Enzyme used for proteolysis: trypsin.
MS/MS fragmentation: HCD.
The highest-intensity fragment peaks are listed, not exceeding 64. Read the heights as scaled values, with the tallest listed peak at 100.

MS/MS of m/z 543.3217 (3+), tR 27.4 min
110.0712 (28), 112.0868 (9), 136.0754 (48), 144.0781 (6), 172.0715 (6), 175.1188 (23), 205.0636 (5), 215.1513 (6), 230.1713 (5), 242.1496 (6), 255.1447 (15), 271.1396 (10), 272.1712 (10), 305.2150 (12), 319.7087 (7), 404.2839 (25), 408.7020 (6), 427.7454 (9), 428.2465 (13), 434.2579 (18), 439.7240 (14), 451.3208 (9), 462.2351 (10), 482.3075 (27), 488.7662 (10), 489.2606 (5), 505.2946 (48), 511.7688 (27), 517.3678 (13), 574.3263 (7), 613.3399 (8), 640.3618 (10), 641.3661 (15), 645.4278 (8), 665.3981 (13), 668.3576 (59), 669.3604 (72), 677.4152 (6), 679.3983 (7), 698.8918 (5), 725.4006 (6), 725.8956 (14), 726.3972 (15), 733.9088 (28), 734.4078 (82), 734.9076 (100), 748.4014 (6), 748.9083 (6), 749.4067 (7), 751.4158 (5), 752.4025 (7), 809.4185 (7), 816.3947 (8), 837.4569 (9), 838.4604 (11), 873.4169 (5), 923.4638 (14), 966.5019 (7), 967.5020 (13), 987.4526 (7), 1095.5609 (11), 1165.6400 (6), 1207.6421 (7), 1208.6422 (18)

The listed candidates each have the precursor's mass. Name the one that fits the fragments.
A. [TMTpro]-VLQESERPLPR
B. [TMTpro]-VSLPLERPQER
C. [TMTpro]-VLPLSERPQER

The answer is [TMTpro]-VLQESERPLPR, option A. Compare the matched b and y ions: 8 for A, 2 for B and 3 for C.

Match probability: 99%
Peak labels:
- 112.0868: imm(R-NH3)
- 175.1188: y1
- 255.1447: y2-NH3
- 272.1712: y2
- 305.2150: intact tag
- 319.7087: y5 2+
- 404.2839: b1
- 427.7454: y7 2+
- 482.3075: y4
- 517.3678: b2
- 613.3399: b8-H2O 2+
- 645.4278: b3
- 837.4569: y7-NH3
- 966.5019: y8-NH3
- 1207.6421: y10-NH3